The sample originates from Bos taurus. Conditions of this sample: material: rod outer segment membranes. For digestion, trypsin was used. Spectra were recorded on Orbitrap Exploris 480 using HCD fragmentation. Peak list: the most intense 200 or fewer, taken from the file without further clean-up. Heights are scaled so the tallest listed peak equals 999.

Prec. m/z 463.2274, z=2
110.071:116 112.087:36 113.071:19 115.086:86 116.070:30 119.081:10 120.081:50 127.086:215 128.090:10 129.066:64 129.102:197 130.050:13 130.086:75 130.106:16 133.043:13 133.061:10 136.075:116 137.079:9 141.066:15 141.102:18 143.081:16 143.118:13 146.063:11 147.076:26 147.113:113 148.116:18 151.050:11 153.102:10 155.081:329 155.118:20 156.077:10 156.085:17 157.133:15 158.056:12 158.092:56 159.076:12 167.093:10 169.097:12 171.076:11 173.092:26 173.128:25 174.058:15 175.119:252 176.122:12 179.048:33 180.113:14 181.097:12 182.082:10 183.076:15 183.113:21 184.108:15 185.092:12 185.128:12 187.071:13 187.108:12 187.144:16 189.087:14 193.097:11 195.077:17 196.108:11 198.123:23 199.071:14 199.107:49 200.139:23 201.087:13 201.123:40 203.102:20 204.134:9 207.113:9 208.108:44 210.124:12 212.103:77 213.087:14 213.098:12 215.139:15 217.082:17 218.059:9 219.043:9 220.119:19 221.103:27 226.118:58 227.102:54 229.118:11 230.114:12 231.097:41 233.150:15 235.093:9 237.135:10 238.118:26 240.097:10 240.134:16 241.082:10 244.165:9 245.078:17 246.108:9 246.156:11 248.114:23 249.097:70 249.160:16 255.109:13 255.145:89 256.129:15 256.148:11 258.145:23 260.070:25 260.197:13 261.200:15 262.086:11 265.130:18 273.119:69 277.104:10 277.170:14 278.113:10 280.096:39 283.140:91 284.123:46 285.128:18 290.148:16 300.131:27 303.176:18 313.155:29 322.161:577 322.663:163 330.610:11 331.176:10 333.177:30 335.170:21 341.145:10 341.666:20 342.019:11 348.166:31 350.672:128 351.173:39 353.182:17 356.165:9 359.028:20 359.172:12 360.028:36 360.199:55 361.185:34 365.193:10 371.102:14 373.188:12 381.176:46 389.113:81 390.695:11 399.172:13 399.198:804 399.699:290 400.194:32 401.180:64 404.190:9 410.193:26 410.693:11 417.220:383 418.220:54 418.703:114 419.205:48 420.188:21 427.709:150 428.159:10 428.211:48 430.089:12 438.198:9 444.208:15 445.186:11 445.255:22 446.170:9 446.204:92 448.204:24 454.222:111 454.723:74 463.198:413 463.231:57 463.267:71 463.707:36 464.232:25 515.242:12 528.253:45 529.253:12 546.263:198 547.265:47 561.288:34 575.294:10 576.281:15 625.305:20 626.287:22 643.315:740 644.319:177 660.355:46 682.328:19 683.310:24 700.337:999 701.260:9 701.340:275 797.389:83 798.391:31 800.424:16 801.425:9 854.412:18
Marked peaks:
m/z 175.119: y1+ +R
m/z 246.156: y2+ +A
m/z 303.176: y3+ +G
m/z 360.199: y4+ +G
m/z 417.220: y5+ +G
m/z 546.263: y6+ +E
m/z 643.315: y7+ +P
m/z 322.161: y7++
m/z 700.337: y8+ +G
m/z 350.672: y8++
m/z 797.389: y9+ +P
m/z 399.198: y9++
m/z 854.412: y10+ +G
m/z 427.709: y10++
m/z 129.066: b2+ +AG
m/z 226.118: b3+ +P
m/z 283.140: b4+ +G
m/z 158.092: y1-NH3+
m/z 400.194: y5-NH3+
m/z 528.253: y6-H2O+
m/z 625.305: y7-H2O+
m/z 626.287: y7-NH3+
m/z 313.155: y7-H2O++
m/z 682.328: y8-H2O+
m/z 683.310: y8-NH3+
m/z 341.666: y8-H2O++
m/z 418.703: y10-H2O++
m/z 208.108: b3-H2O+
m/z 265.130: b4-H2O+
m/z 198.123: a3+
m/z 255.145: a4+
m/z 454.222: prec-H2O++
m/z 463.231: prec++
m/z 127.086: int(GP-CO)
m/z 155.081: int(GP)
m/z 159.076: int(EG-CO)
m/z 187.071: int(EG)
m/z 199.107: int(PE-CO)
m/z 212.103: int(GPG)
m/z 227.102: int(PE)
m/z 284.123: int(GPE)
m/z 341.145: int(GPEG)
m/z 381.176: int(PGPE)
m/z 438.198: int(PGPEG)
m/z 112.087: R-NH3 immonium
m/z 128.090: int(GP-CO) isotope
m/z 156.085: int(GP) isotope
m/z 176.122: y1+ isotope
m/z 256.148: a4+ isotope
m/z 285.128: int(GPE) isotope
m/z 322.663: y7++ isotope
m/z 351.173: y8++ isotope
m/z 399.699: y9++ isotope
m/z 418.220: y5+ isotope
m/z 419.205: y10-H2O++ isotope
m/z 428.211: y10++ isotope
m/z 454.723: prec-H2O++ isotope
m/z 529.253: y6-H2O+ isotope
m/z 547.265: y6+ isotope
m/z 644.319: y7+ isotope
m/z 701.340: y8+ isotope
m/z 798.391: y9+ isotope
Matches:
- AGPGPEGGGAR	very strong
Calculated mass: 924.4413 Da | Matched intensity: 67% | Bond coverage: 10 of 10 | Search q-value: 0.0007 | Protein: Ankyrin repeat domain 33B (ANKRD33B, E1BQ20) | Position in protein: 5-15 | Organism: Bos taurus | Precursor neutral mass: 924.440 Da | Termini: one end was not made by the enzyme | Residues the ladder does not order: none